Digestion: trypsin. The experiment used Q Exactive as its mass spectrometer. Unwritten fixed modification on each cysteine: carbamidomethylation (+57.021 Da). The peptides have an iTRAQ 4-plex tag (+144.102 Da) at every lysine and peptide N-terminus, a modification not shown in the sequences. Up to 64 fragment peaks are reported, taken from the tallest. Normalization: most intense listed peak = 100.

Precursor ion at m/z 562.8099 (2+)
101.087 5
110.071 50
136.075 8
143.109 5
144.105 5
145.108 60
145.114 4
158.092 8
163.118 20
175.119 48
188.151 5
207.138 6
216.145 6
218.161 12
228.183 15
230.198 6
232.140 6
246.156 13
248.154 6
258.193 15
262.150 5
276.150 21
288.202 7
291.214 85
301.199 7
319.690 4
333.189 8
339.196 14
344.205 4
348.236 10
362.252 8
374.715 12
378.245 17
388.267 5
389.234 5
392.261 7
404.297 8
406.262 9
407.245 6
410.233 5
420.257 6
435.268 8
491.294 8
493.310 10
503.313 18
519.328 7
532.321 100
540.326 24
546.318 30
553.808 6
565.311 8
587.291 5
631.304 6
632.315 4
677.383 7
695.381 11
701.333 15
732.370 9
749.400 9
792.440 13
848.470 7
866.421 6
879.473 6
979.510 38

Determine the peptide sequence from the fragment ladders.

Since the precursor at m/z 562.8099 has charge 2+, its neutral mass is 1123.605 Da.

y ions: C-terminus first, starting mass water plus a proton (19.018):
y1 291.214: +272.196 = K(+144.10)
y2 378.245: +87.031 = S
y3 435.268: +57.023 = G
y4 532.321: +97.053 = P
y5 695.381: +163.060 = Y
y6 792.440: +97.059 = P
y7 879.473: +87.033 = S
From the last y ion to the whole peptide (MH+): 245.14 = T with the terminal +144.10

b ladder, read from the N-terminal end, beginning with a proton (1.007):
b1 246.156: +245.149 = T with the terminal +144.10
b2 333.189: +87.033 = S

With a calculated mass of 1123.612 Da, TSPYPGSK is the matched peptide.

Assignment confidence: 0.99
What each peak is: 291.214 [y1], 378.245 [y2], 435.268 [y3], 532.321 [y4], 695.381 [y5], 792.440 [y6], 879.473 [y7], 246.156 [b1], 333.189 [b2], 677.383 [y5-H2O], 339.196 [y5-H2O^2], 218.161 [a1], 553.808 [precursor-H2O^2], 136.075 [imm(Y)], 145.108 [whole tag]